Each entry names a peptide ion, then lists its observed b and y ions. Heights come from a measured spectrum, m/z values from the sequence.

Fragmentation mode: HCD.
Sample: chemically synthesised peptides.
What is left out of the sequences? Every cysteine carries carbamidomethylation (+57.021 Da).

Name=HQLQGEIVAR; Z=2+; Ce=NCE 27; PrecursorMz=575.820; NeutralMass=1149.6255
#1 1013.574|42 = y9
#2 976.521|1 = b9
#3 905.484|3 = b8
#4 885.515|100 = y8
#5 806.416|3 = b7
#6 772.431|28 = y7
#7 693.331|4 = b6
#8 644.373|21 = y6
#9 507.291|11 = y9^2
#10 458.309|8 = y4
#11 379.209|11 = b3
#12 345.224|4 = y3
#13 266.125|54 = b2
#14 246.156|4 = y2
#15 175.119|6 = y1

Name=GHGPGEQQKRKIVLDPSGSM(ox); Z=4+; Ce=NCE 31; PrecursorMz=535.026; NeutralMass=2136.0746
#1 943.494|3 = y17^2
#2 866.457|2 = y15^2
#3 822.452|24 = b15^2
#4 764.939|6 = b14^2
#5 708.397|4 = b13^2
#6 658.863|3 = b12^2
#7 658.017|46 = b19^3
#8 629.332|40 = y17^3
#9 629.006|45 = b18^3
#10 609.999|23 = b17^3
#11 602.321|9 = b11^2
#12 580.988|9 = b16^3
#13 577.973|2 = y15^3
#14 548.637|45 = b15^3
#15 534.959|13 = y14^3
#16 494.192|6 = y5
#17 492.273|1 = y13^3
#18 472.600|8 = b13^3
#19 406.183|2 = b5
#20 310.107|8 = y3
#21 253.085|34 = y2
#22 252.109|19 = b3
#23 195.088|83 = b2
#24 166.053|100 = y1

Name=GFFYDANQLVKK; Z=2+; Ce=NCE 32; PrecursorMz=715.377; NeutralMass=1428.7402
#1 1225.658|33 = y10
#2 1078.589|89 = y9
#3 1056.479|1 = b9
#4 943.394|2 = b8
#5 915.526|100 = y8
#6 800.499|50 = y7
#7 729.462|22 = y6
#8 701.293|2 = b6
#9 686.867|6 = y11^2
#10 642.325|2 = b11^2
#11 630.256|2 = b5
#12 615.419|6 = y5
#13 613.332|45 = y10^2
#14 539.798|30 = y9^2
#15 515.229|2 = b4
#16 487.360|15 = y4
#17 458.267|6 = y8^2
#18 400.753|6 = y7^2
#19 374.276|17 = y3
#20 352.166|43 = b3
#21 275.208|39 = y2
#22 205.097|54 = b2
#23 147.113|16 = y1